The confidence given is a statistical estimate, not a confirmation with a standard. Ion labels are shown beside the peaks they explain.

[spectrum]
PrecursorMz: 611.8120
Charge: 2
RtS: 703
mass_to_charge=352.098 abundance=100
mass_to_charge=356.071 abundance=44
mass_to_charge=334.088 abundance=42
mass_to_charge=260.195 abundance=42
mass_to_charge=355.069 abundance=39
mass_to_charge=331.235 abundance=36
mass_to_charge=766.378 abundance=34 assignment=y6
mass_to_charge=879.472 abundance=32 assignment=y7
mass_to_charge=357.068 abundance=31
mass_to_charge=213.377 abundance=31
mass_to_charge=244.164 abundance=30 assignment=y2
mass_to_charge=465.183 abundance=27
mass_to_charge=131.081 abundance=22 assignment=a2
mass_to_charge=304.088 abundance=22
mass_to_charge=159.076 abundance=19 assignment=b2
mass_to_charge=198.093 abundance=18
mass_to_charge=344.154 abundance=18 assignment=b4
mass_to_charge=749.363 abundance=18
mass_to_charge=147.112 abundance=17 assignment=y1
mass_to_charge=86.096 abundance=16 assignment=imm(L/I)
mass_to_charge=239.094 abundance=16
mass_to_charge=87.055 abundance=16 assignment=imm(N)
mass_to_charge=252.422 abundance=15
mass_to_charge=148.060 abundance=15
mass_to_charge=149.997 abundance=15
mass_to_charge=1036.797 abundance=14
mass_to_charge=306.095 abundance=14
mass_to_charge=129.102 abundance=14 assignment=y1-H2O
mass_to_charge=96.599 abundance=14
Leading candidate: SANALQEQHPK, very strong, 99%
Chemical formula: C51H83N17O18; Intensity explained: 28%

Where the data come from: In terms of species, the sample is from Maribacter sp. MAR_2009_72. Sample details: strain: MAR_2009_72 (DSM 29384); material: cells; medium: HaHa_100V with 0.3 g/L casamino acids; treatment: galactose; dose: 2 g/L; time: harvest at OD600 0.25. The digestion used trypsin. Mass spectrometer Q Exactive HF, fragmentation HCD.